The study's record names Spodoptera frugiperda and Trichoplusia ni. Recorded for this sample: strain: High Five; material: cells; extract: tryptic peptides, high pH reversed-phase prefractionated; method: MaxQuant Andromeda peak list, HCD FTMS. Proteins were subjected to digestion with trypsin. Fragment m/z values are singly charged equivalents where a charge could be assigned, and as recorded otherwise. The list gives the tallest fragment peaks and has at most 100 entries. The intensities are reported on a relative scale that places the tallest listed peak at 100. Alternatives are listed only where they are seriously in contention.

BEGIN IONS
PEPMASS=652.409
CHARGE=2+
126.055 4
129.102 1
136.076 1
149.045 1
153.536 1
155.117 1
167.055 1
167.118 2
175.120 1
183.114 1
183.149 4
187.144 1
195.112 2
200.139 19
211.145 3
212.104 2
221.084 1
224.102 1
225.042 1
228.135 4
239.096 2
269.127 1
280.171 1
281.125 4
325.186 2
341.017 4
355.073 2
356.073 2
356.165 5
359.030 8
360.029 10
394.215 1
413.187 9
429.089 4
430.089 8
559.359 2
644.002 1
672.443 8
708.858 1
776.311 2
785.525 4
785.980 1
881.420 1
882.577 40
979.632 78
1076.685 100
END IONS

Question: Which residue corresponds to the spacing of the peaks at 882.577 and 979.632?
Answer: The interval measures 97.055 and matches proline (P), residue mass 97.053.

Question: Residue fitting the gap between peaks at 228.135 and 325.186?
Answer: A gap of 97.051 fits proline (P), residue mass 97.053.

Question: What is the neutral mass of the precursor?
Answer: It comes to 1302.803 Da, via (m/z − 1.00728) × 2.

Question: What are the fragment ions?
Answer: 175.120: y1, 559.359: y5, 672.443: y6, 785.525: y7, 882.577: y8, 979.632: y9, 1076.685: y10, 228.135: b2, 325.186: b3, 200.139: a2, 167.118: int. PP-CO, 183.149: int. IP-CO, 195.112: int. PP, 211.145: int. IP

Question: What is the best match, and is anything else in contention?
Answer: {"NIPPPILITVAR": "confident"}

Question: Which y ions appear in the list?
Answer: y1, y5, y6, y7, y8, y9 and y10.

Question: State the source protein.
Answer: UPF0489 protein C5orf22 homolog (LOC113501841, A0A7E5WE09, Trichoplusia ni), residues 328 to 339.

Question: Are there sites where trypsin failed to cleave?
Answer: None were missed.